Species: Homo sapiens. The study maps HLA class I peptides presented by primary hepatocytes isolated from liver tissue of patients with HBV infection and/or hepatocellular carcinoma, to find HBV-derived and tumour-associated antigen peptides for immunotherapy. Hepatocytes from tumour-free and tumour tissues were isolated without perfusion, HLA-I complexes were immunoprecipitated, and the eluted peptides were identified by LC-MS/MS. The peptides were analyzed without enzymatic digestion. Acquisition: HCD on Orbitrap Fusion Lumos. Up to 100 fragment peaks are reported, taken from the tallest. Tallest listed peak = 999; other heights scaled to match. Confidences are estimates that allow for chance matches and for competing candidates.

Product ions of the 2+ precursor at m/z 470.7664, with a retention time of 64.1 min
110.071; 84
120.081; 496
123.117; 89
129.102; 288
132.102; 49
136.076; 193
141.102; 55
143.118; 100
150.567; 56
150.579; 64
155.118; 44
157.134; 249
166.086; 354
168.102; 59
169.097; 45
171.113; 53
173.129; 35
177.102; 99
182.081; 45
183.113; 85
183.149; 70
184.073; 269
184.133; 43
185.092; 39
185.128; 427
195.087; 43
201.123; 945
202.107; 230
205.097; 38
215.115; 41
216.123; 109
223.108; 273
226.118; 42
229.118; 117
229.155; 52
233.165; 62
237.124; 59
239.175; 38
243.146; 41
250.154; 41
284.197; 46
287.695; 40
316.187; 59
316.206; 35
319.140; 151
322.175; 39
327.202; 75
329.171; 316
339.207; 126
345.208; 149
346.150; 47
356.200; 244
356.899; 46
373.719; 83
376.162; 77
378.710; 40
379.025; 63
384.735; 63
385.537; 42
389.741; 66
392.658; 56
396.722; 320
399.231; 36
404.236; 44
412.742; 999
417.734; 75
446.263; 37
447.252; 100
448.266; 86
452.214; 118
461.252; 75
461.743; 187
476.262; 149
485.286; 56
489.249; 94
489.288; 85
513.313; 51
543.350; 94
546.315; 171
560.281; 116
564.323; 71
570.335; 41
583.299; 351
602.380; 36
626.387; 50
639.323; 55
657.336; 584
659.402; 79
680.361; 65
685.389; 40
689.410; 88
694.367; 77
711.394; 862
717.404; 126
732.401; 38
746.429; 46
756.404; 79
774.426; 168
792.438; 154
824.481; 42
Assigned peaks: 110.07 (imm(H)); 136.08 (imm(Y)); 157.13 (a2); 182.08 (y1); 185.13 (b2); 284.20 (b3); 319.14 (y2); 329.17 (y6^2); 376.16 (y3); 489.25 (y4); 560.28 (y5); 657.34 (y6); 756.40 (y7)
Candidate sequences: {"ALVPALGHY": "secure, 99%"}
Mods: none
Elemental formula: C45H69N11O11
Calculated mass: 939.5178 Da
Error: +0.5 ppm
Source protein: Ubiquitin-conjugating enzyme E2 variant 3 (UEVLD, Q8IX04)
Taxon: Homo sapiens
Observed mass: 939.518 Da
Order not fixed by the main ion series: A1-L2
Probable second peptide in the scan: DLKRGFGF [z=2] - 166.09 (y1); 223.11 (y2); 229.12 (b2); 513.31 (b4); 570.34 (b5); 583.30 (y5); 711.39 (y6); 717.40 (b6); 774.43 (b7); 824.48 (y7)